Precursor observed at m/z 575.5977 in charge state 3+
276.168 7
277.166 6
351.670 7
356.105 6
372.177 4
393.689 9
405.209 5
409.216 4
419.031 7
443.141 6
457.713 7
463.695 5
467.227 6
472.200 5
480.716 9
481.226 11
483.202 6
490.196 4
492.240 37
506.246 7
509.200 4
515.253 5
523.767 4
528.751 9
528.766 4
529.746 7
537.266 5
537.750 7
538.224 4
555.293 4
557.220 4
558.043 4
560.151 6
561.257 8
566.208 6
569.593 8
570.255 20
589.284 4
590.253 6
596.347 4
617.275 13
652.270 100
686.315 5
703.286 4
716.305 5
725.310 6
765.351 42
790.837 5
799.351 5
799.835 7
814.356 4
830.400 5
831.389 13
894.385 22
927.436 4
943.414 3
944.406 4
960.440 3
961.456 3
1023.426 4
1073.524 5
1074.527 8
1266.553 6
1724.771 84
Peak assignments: y2 276.168 | y3 405.209 | y4 492.240 | y5 652.270 | y6 765.351 | y7 894.385 | y8 1023.426 | b6++ 351.670 | b7 831.389 | b8 960.440 | b8++ 480.716 | b9 1073.524 | b9++ 537.266 | b10++ 617.275 | b12++ 725.310 | b5-H2O 555.293 | b7-NH3 814.356 | b8-NH3 943.414 | b8-NH3++ 472.200 | b9-NH3++ 528.751 | b12-H2O++ 716.305 | p-H2O+++ 569.593 | p 1724.771 | internal EEL 372.177 | internal ELC(+57.02)S 490.196
Potential peptides:
* KDKSNEEELC(+57.02)SETR, probability 0.99
Chemical formula: C67H113N21O30S | Calculated monoisotopic mass: 1723.7683 Da | Precursor error: +1.7 ppm | Bonds covered: 7 of 13 | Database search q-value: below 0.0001 | Taxon: Flavobacterium johnsoniae | Residues the ladder does not order: K1-E6, T13-R14

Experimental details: Taxonomy: Flavobacterium johnsoniae. Sample conditions: medium: CYE medium. The protease here was trypsin. MS instrument: timsTOF Pro.